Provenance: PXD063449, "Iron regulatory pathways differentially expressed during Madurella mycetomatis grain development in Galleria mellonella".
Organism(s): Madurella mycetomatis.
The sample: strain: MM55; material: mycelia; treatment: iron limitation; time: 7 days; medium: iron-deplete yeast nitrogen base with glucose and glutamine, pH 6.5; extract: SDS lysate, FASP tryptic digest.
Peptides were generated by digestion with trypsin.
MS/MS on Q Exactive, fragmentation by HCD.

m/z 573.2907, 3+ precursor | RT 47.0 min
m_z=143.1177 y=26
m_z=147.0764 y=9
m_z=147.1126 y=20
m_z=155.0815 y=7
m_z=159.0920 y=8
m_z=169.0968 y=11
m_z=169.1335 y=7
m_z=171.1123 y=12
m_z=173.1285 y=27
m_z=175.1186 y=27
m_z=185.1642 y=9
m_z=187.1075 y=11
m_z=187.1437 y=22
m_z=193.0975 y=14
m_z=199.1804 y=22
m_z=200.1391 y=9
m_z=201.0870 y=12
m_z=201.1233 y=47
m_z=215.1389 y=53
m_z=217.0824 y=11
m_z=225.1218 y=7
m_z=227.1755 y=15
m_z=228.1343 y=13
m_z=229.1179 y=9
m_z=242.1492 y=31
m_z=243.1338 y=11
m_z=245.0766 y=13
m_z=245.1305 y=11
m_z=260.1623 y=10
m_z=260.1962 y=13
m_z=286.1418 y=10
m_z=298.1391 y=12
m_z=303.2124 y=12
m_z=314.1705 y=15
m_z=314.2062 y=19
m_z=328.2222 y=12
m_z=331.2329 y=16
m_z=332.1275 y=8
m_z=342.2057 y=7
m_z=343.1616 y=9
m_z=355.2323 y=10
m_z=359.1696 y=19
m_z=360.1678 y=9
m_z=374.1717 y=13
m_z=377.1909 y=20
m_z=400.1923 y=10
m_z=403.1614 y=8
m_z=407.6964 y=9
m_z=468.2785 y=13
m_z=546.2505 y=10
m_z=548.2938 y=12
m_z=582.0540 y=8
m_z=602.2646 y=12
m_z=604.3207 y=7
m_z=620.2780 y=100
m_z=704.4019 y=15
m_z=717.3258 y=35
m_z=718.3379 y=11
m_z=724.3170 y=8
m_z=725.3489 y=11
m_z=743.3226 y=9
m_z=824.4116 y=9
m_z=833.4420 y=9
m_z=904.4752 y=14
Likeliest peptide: GYRQDPPAEMLEALK
Match confidence: very high, 99%
Other candidates: n/a
Mods: none
Theoretical neutral mass: 1716.8505 Da
Mass error: -0.1 ppm
Backbone bonds with an ion: 9 of 14
From protein: UDP-glucose 4-epimerase (MMYC01_205873, A0A175W562)
Location: 354-368
Species: Madurella mycetomatis
Residues whose order the peaks leave open: G1-R3, Q4-D5, M10-E12
Assigned peaks: y1 147.1126, a2 193.0975, y2 260.1962, int PAE 298.1391, int LEA 314.1705, y3-NH3 314.2062, y3 331.2329, int AEM 332.1275, b6²⁺ 359.1696, b3-NH3 360.1678, int EML 374.1717, b3 377.1909, int RQD 400.1923, b7²⁺ 407.6964, b5-H2O 602.2646, b5 620.2780, y6 704.4019, b6 717.3258, y7 833.4420, y8 904.4752